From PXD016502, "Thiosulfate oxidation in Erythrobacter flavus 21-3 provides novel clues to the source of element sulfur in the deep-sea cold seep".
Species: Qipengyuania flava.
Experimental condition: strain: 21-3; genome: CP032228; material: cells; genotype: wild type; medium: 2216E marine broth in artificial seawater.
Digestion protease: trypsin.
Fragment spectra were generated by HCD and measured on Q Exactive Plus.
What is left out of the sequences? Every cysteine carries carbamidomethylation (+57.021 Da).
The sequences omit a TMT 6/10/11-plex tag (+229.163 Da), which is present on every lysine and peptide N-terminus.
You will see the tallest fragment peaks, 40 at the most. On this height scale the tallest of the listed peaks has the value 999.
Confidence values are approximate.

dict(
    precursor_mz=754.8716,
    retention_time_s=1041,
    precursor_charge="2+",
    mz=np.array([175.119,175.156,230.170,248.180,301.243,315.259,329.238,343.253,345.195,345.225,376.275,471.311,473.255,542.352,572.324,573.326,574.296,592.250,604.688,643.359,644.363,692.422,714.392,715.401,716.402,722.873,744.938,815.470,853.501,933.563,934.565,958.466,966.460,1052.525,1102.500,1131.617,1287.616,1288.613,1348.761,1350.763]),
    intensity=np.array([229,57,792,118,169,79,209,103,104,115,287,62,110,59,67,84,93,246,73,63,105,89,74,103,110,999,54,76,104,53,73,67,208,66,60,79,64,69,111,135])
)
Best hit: IQALM[+15.9949]DAGCER
Estimated confidence: 0.90
Modifications: oxidation on M5
Elemental formula: C58[13C]4H106N17[15N]O21S2
Calculated monoisotopic mass: 1507.7326 Da
Intensity explained: 46%
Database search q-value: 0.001
Protein: Ferrochelatase (hemH, A0A5P6NF11)
Residues: 126-136
Observed mass: 1507.729 Da
Peak identities:
m/z 175.119: y1
m/z 230.170: cleaved tag
m/z 315.259: a1
m/z 343.253: b1
m/z 471.311: b2
m/z 542.352: b3
m/z 592.250: y5
m/z 722.873: prec-CH4SO++
m/z 853.501: b6-CH4SO